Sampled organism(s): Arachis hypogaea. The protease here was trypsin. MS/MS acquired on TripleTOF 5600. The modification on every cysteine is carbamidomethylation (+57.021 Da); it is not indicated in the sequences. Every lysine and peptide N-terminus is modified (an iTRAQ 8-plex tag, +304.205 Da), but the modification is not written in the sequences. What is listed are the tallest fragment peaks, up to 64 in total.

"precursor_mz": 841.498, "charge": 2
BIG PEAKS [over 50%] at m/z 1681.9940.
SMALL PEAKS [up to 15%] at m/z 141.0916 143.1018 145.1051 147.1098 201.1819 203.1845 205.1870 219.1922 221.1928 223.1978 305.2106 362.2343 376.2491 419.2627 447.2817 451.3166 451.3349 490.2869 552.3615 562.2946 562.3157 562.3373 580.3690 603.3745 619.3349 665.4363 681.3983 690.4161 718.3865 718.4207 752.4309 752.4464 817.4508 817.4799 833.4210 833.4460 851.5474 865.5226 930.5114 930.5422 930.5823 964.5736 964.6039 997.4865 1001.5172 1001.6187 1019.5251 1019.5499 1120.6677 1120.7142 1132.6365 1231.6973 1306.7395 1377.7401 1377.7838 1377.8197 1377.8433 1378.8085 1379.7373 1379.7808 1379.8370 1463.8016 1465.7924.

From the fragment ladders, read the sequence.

Precursor at m/z 841.498 and 2+, hence neutral mass 1680.981 Da.

y fragments, read from the C-terminus, starting with one water and one proton (19.018):
y1 451.3166: +432.2988 = K(+304.21)
y2 580.3690: +129.0524 = E
y3 681.3983: +101.0293 = T
y4 752.4464: +71.0481 = A
y5 865.5226: +113.0762 = L/I
y6 964.6039: +99.0813 = V
y 1306.7395: +342.1356 = a stretch that the mass alone does not identify
MH+ exceeds the last y ion by 375.25, corresponding to A with the terminal +304.21

The b series is read from the N-terminus and starts from a proton (1.007):
b1 376.2491: +375.2418 = A with the terminal +304.21
b2 447.2817: +71.0326 = A
b3 562.3157: +115.0340 = a gap consistent with D
b4 619.3349: +57.0192 = G
b6 817.4799: +198.1450 = a gap consistent with V + V
b 1231.6973: +414.2174 = a stretch that the mass alone does not identify
Beyond the last b ion, up to the whole peptide (MH+, less water): 432.28 = K(+304.21)

From b 619.3349, y 964.6039 and the neutral mass: 99.06 = V

Putting the steps together: AA<gap 115.0340>GVVLATEK. This is not a full sequence. L is written for L/I.

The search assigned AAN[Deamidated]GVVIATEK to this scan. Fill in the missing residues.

N[Deamidated] weighs 115.027, for the gap of 115.0340.
Its calculated mass is 1680.987 Da, and the precursor gives 1680.981.

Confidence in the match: very high
Explained peaks: 305.21 (whole tag); 376.25 (b1); 447.28 (b2); 451.32 (y1); 562.32 (b3); 580.37 (y2); 619.33 (b4); 681.40 (y3); 752.45 (y4); 817.48 (b6); 865.52 (y5); 930.54 (b7); 964.60 (y6); 1120.67 (y8); 1231.70 (b10); 1306.74 (y10); 1681.99 (precursor)